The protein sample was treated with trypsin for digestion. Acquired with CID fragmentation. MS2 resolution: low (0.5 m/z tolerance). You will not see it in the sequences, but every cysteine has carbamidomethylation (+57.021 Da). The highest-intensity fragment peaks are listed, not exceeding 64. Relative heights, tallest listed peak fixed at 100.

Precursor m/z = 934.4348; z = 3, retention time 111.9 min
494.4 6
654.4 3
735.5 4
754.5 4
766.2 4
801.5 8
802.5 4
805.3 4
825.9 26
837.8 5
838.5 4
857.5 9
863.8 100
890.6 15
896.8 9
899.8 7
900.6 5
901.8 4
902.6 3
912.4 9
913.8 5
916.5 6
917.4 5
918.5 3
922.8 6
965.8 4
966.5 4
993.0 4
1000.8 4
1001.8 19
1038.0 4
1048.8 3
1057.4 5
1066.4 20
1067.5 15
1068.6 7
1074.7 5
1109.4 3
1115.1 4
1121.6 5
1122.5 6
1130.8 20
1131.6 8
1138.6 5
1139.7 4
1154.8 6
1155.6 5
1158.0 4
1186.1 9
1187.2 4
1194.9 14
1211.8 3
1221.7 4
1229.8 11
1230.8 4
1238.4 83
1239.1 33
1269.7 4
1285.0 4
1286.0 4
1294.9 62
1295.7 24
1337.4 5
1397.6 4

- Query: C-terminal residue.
  K, lysine.

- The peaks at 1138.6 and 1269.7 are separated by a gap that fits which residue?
  Observed difference: 131.1. Matching residue: methionine (M). Residue mass: 131.0.

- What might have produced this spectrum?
  NVISQEEAEKYLQMAHEFCPYSK [99%]

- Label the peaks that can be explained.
  494.4 -> y4 | 801.5 -> y6 | 802.5 -> y6 M+1 | 825.9 -> y20³⁺ | 863.8 -> y21³⁺ | 890.6 -> y22-H2O³⁺ | 896.8 -> y22³⁺ | 912.4 -> y7-H2O | 1001.8 -> y16²⁺ | 1066.4 -> y17²⁺ | 1074.7 -> b18²⁺ | 1130.8 -> y18²⁺ | 1138.6 -> y9 | 1139.7 -> y9 M+1 | 1154.8 -> b19²⁺ | 1194.9 -> y19²⁺ | 1238.4 -> y20²⁺ | 1269.7 -> y10 | 1294.9 -> y21²⁺ | 1397.6 -> y11

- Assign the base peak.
  The ion y21³⁺ gives the peak at m/z 863.8; it corresponds to the last 21 residues (ISQEEAEKYLQMAHEFCPYSK), charge 3+.

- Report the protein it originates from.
  Organic hydroperoxide resistance protein-like (SAV0828, Q99VH8), residues 102 to 124.

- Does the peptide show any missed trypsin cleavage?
  The missed-cleavage count is 1, with no cut after K10.